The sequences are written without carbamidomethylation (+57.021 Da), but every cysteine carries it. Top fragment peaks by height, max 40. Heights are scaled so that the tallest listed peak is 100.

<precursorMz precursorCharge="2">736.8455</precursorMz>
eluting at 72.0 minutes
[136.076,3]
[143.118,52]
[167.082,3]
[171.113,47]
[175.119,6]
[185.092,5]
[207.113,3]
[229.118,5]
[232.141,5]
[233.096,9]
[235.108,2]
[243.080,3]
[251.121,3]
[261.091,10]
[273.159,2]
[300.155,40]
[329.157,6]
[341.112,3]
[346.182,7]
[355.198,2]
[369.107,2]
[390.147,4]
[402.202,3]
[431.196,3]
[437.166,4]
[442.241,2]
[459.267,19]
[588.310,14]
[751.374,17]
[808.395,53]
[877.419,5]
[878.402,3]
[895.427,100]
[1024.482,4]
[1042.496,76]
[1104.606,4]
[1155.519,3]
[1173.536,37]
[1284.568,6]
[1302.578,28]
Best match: AVEMFSGYELNGR
How sure: near certain, 99%
Theoretical neutral mass: 1471.6766 Da
Intensity explained: 95%
Cleavages seen: 11 of 12
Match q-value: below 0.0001
Protein match: RRM domain-containing protein (KK1_011575, A0A151TE70)
Order taken from the database: A1-V2
Labelled peaks: 895.427 is y8, 1042.496 is y9, 808.395 is y7, 143.118 is a2, 171.113 is b2, 300.155 is b3, 1173.536 is y10, 1302.578 is y11, 459.267 is y4, 751.374 is y6, 588.310 is y5, 261.091 is EM internal, 233.096 is EM-CO internal, 346.182 is y3, 1284.568 is y11-H2O, 175.119 is y1, 329.157 is y3-NH3, 229.118 is VE internal, 877.419 is y8-H2O, 232.141 is y2, 1024.482 is y9-H2O, 437.166 is SGYE internal, 878.402 is y8-NH3, 136.076 is imm Y, 431.196 is b4, 207.113 is FS-CO internal, 1155.519 is y10-H2O, 243.080 is EM-H2O internal, 442.241 is y4-NH3, 235.108 is FS internal

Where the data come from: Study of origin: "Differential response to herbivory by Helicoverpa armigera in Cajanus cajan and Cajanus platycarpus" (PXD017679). The origin of the sample is Cajanus cajan. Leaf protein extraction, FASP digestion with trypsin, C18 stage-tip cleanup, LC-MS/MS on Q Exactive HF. Sample conditions: material: leaf. Cleavage enzyme: trypsin. Instrument used: Q Exactive HF.